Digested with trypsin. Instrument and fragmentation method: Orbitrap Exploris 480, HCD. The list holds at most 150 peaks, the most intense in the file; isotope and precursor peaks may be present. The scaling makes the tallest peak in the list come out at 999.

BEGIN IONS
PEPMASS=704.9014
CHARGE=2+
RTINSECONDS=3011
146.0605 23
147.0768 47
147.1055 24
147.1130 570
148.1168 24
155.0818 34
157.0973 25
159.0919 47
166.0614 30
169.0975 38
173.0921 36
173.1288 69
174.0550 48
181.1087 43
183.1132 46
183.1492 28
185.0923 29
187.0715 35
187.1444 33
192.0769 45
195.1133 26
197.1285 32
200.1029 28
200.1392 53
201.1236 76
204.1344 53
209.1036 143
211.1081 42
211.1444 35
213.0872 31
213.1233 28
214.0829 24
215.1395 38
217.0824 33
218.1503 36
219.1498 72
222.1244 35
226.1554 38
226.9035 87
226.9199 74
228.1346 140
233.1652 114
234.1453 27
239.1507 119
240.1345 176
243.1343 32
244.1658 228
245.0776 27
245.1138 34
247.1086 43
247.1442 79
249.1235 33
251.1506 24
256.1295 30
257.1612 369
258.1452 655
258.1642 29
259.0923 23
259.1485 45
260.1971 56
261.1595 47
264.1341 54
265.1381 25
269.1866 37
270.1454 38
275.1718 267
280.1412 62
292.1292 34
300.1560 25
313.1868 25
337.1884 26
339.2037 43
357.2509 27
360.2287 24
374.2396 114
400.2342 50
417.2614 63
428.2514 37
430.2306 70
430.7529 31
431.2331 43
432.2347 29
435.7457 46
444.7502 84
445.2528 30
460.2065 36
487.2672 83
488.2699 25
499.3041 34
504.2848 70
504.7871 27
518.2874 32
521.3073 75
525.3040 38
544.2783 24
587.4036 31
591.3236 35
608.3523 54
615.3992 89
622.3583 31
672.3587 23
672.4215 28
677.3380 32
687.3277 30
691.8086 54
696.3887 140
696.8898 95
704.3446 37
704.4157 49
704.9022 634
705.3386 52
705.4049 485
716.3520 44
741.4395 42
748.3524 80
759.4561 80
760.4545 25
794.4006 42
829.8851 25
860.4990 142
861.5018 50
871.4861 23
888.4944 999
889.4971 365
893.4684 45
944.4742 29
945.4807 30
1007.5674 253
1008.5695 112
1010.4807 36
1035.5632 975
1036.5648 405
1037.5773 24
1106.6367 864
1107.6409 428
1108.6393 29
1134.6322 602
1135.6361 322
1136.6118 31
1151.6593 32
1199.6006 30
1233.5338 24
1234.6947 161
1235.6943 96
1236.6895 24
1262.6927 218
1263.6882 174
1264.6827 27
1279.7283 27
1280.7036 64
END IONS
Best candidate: FIRVVGSEFVQK
Match confidence: 99%
PTMs: none
Share of listed intensity explained: 73%
Cleavages seen: 10 of 11
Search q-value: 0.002
Observed mass: 1407.788 Da
Peptide ends: one end was not made by the enzyme
Stretches of unproven order: F1-I2
Annotated peaks: b8 (888.4944) | b9 (1035.5632) | a10 (1106.6367) | y2-NH3 (258.1452) | parent^2+ (704.9022) | b10 (1134.6322) | y1 (147.1130) | parent^2+ M+1 (705.4049) | a10 M+1 (1107.6409) | b9 M+1 (1036.5648) | y2-H2O (257.1612) | b8 M+1 (889.4971) | b10 M+1 (1135.6361) | y2 (275.1718) | a9 (1007.5674) | b11 (1262.6927) | b11 M+1 (1263.6882) | a11 (1234.6947) | a8 (860.4990) | int. VQ (228.1346) | parent-NH3^2+ (696.3887) | a2 (233.1652) | y3 (374.2396) | a9 M+1 (1008.5695) | a11 M+1 (1235.6943) | parent-NH3^2+ M+1 (696.8898) | b5 (615.3992) | b8^2+ (444.7502) | b7 (759.4561) | int. FV (247.1442) | y4 (521.3073) | int. FV-CO (219.1498) | y4-NH3 (504.2848) | b3 (417.2614) | int. VQ-CO (200.1392) | a8 M+1 (861.5018) | b3-NH3 (400.2342) | b2 (261.1595) | b8-H2O^2+ (435.7457) | y2-NH3 M+1 (259.1485) | y8 (893.4684) | y7 (794.4006) | b7-H2O (741.4395) | b4-NH3 (499.3041) | int. SE (217.0824) | b9^2+ (518.2874) | a5 (587.4036) | y11-H2O^2+ (622.3583) | b8^2+ M+1 (445.2528) | y2-H2O M+1 (258.1642) | a10 M+2 (1108.6393) | b6 (672.4215) | b11 M+2 (1264.6827) | b7 M+1 (760.4545) | int. VG (157.0973) | b9 M+2 (1037.5773) | a11 M+2 (1236.6895) | y1 M+1 (148.1168)